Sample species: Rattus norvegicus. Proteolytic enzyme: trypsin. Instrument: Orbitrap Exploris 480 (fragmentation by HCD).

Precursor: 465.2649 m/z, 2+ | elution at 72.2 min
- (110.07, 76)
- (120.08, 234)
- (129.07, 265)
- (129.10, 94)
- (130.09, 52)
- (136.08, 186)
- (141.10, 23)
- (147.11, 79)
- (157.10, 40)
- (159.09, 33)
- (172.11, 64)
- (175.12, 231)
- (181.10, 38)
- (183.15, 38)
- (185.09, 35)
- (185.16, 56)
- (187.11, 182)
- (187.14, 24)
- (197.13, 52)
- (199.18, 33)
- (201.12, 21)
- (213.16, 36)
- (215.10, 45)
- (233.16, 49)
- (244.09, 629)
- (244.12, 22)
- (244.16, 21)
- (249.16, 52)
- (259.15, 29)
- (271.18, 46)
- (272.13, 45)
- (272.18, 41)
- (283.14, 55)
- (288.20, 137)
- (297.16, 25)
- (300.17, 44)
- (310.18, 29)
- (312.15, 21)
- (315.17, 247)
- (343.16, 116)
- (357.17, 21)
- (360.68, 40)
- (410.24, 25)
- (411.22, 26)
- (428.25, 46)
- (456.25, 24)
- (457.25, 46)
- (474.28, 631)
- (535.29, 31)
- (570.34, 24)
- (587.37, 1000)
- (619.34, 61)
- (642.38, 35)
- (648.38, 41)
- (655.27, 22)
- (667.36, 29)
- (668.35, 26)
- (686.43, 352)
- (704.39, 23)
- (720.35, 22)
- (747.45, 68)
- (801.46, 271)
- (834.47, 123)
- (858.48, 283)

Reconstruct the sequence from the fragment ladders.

With a charge of 2+, the precursor at m/z 465.2649 amounts to 928.515 Da as a neutral molecule.

y ions read from the C-terminal end; the starting point is water plus a proton (19.018):
y1 175.12: +156.10 = R
y2 288.20: +113.08 = L/I
y3 474.28: +186.08 = W
y4 587.37: +113.09 = L/I
y5 686.43: +99.06 = V
y6 801.46: +115.03 = D
y7 858.48: +57.02 = G
The gap from the last y ion to the whole peptide (MH+) is 71.04, which corresponds to A

Beginning at a proton (1.007), read the b ions from the N-terminus:
b 129.07: +128.06 = a gap that fits Q, or A + G (order open)
b 244.09: +115.02 = D
b 343.16: +99.07 = V

Match = AGDVLWLR, mass (calc.) = 928.513 Da. The ladders do not distinguish L from I.

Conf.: very strong, 99%
Fragment annotation: {"b2": 129.07, "imm W": 159.09, "y1": 175.12, "VL-CO internal": 185.16, "DV-CO internal": 187.11, "VL internal": 213.16, "DV internal": 215.10, "b3": 244.09, "y2-NH3": 271.18, "GDV internal": 272.13, "LW-CO internal": 272.18, "y2": 288.20, "LW internal": 300.17, "a4": 315.17, "b4": 343.16, "y3-NH3": 457.25, "y3": 474.28, "y4-NH3": 570.34, "y4": 587.37, "y5": 686.43, "y6": 801.46, "y7": 858.48}